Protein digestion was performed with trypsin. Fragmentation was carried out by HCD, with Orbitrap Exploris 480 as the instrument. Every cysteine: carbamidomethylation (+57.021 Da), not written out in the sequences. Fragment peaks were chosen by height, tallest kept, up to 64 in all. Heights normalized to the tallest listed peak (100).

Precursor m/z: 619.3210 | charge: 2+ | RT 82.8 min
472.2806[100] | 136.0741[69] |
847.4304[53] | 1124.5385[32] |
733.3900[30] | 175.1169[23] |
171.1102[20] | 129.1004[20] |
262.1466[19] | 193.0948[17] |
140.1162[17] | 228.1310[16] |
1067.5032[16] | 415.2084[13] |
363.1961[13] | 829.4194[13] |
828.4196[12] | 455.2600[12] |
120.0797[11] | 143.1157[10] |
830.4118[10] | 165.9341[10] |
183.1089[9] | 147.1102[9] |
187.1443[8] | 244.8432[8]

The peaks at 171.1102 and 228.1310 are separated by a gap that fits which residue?
Peak-to-peak difference 57.0208; matches glycine (G), residue mass 57.0215.

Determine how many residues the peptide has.
The peptide is 11 residues long.

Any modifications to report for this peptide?
No, nothing to report.

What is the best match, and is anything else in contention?
* LGGYNNFPLSR, almost certain

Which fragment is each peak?
175.1169  y1
262.1466  y2
472.2806  y4
733.3900  y6
847.4304  y7
1067.5032  y9
1124.5385  y10
171.1102  b2
228.1310  b3
455.2600  y4-NH3
829.4194  y7-H2O
830.4118  y7-NH3
143.1157  a2
120.0797  immonium F
136.0741  immonium Y